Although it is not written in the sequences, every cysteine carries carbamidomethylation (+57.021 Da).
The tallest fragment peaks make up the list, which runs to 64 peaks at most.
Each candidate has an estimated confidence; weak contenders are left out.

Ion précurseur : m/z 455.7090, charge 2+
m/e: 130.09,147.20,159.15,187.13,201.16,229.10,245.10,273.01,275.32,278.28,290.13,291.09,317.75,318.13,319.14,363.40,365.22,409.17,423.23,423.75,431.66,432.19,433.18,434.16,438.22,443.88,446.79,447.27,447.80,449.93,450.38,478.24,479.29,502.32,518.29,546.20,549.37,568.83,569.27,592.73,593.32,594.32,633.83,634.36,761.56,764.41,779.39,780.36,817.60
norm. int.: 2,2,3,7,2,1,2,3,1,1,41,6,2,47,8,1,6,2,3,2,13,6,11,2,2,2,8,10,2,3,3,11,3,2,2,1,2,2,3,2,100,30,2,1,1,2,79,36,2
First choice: MWDLSMK
Certainty: secure, 99%
Molecular formula: C40H63N9O11S2
Calculated mass: 909.4088 Da
Intensity explained: 79%
Source protein: protochlorophyllide reductase (AB1Y20_002496, A0AB34JB86)
Residues: 398-404
Species: Prymnesium parvum
Observed mass: 909.403 Da
Residues whose order the peaks leave open: S5-M6
Assigned peaks: 147.20 (y1) | 365.22 (y3) | 478.24 (y4) | 593.32 (y5) | 779.39 (y6) | 318.13 (b2) | 433.18 (b3) | 130.09 (y1-17) | 290.13 (a2) | 446.79 (prec-18^2) | 159.15 (immonium W) | 434.16 (b3 iso1) | 479.29 (y4 iso1) | 594.32 (y5 iso1) | 780.36 (y6 iso1)

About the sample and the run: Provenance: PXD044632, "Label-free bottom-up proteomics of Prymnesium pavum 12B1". In terms of species, the sample is from Prymnesium parvum. The sample: strain: 12B1; material: lyophilized cell pellet; extract: tryptic peptides (urea/SDS lysate). Protease for the digest: trypsin. Instrument: Orbitrap Fusion (fragmentation by CID). Fragment m/z values are accurate only to about 0.5.